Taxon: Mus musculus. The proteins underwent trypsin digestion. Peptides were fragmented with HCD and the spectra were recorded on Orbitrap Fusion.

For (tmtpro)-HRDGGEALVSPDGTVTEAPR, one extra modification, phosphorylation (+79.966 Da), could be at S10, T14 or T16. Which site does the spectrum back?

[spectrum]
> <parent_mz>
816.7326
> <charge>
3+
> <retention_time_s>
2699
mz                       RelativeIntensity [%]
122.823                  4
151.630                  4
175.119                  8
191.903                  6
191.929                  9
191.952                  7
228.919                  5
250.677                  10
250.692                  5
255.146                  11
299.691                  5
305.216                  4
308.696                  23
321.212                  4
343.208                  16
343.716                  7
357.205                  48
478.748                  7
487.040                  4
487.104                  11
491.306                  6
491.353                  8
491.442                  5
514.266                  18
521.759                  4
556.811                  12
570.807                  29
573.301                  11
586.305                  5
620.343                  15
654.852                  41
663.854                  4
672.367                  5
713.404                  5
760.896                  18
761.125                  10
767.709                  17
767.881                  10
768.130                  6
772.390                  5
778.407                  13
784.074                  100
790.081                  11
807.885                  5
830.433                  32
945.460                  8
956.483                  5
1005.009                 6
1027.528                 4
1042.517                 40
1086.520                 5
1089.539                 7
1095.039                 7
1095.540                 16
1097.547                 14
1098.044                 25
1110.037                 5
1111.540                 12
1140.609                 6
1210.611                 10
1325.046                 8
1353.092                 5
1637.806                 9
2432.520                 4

Compatible with y8 at 830.433, y9 at 945.460 and y10 at 1042.517: S10. Not compatible: T14. Take y5 at 573.301, y8 at 830.433 and y10 at 1042.517: this evidence fits S10 and not T16. Modified at S10: (tmtpro)-HRDGGEALVS(ph)PDGTVTEAPR.

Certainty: 0.99
Annotated peaks: y1 (175.119), y3 (343.208), y5 (573.301), y6 (672.367), y8 (830.433), y9 (945.460), y10 (1042.517), y10++ (521.759), b2++ (299.691), b3 (713.404), b3++ (357.205), b6 (956.483), b6++ (478.748), b7 (1027.528), b7++ (514.266), b8 (1140.609), b8++ (570.807), b9++ (620.343), y2-NH3 (255.146), y11-H3PO4 (1111.540), y12-H3PO4 (1210.611), y17-H3PO4 (1637.806), b10-H3PO4++ (654.852), b12-H3PO4++ (760.896), prec-H3PO4+++ (784.074), tag ion (305.216)